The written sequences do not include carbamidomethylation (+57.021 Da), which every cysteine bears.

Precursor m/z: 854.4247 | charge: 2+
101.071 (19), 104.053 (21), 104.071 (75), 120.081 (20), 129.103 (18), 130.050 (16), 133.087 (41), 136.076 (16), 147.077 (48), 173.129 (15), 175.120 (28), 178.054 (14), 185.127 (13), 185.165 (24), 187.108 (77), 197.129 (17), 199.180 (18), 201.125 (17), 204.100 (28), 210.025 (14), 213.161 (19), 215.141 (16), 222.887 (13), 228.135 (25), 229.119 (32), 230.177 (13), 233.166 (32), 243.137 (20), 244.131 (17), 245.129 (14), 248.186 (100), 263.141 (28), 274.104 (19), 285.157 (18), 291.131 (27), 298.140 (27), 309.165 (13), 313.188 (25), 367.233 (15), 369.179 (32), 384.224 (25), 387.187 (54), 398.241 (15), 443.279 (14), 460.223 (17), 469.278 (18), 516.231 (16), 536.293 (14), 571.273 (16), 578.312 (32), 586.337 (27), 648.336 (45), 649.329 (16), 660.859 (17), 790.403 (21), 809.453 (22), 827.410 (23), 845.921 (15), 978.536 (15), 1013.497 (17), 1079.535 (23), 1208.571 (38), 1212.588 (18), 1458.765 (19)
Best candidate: IDSAIEESSKPFISGQ [0.99]
Backbone bonds with an ion: 8 of 15
Observed mass: 1706.835 Da
Order not shown by the fragments: I1-D2, S3-A4, E7-K10, P11-I13
Ion assignments: 101.07 imm Q, 120.08 imm F, 130.05 y1-NH3, 147.08 y1, 201.13 a2, 204.10 y2, 229.12 b2, 274.10 y3-NH3, 291.13 y3, 298.14 b3-H2O, 313.19 internal SKP, 369.18 b4-H2O, 387.19 b4, 648.34 y6, 845.92 p-NH3++, 1079.54 y10, 1208.57 y11

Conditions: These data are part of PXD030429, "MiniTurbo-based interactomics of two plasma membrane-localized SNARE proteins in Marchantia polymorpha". Sample origin: Marchantia polymorpha. The proteins had been digested by trypsin. The peptide ions were fragmented by HCD; the mass spectrometer was Q Exactive.